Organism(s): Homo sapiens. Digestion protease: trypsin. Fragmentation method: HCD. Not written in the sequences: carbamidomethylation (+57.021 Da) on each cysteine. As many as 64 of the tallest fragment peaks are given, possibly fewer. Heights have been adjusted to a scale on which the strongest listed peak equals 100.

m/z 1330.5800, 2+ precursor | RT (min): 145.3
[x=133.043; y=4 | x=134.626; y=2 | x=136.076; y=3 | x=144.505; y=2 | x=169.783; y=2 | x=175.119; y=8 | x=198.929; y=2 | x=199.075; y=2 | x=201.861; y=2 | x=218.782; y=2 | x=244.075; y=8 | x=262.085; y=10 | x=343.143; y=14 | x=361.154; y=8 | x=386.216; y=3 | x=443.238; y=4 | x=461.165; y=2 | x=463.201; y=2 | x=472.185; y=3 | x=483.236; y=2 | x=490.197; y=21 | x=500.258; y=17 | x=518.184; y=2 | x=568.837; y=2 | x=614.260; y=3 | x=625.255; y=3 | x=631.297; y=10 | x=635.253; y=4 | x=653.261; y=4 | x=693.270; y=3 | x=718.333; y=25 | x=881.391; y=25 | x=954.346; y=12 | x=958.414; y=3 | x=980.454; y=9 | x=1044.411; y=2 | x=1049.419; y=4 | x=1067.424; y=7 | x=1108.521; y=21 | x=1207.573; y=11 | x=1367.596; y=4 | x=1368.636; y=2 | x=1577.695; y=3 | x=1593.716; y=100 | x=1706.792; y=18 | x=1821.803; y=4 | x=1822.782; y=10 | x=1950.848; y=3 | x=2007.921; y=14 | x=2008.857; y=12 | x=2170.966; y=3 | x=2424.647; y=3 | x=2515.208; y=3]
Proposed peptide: CTVEYGEDLPECVQVYSMGGPNR
Confidence: 99%
Other contenders: none in contention
PTMs: only the fixed ones | Chemical formula: C111H170N30O40S3 | Precursor error: +3.8 ppm | Explained intensity: 86% | Backbone bonds with an ion: 19 of 22 | Measured neutral mass: 2659.145 Da
Peak annotations: 175.119 = y1 +R, 386.216 = y3 +PN, 443.238 = y4 +G, 500.258 = y5 +G, 631.297 = y6 +M, 718.333 = y7 +S, 881.391 = y8 +Y, 980.454 = y9 +V, 1108.521 = y10 +Q, 1207.573 = y11 +V, 1367.596 = y12 +C, 1593.716 = y14 +PE, 1706.792 = y15 +L, 1821.803 = y16 +D, 1950.848 = y17 +E, 2007.921 = y18 +G, 2170.966 = y19 +Y, 262.085 = b2 +CT, 361.154 = b3 +V, 490.197 = b4 +E, 653.261 = b5 +Y, 954.346 = b8 +GED, 1067.424 = b9 +L, 483.236 = y5-NH3, 244.075 = b2-H2O, 343.143 = b3-H2O, 472.185 = b4-H2O, 635.253 = b5-H2O, 1049.419 = b9-H2O, 133.043 = a1, 614.260 = internal PECVQ, 136.076 = Y immonium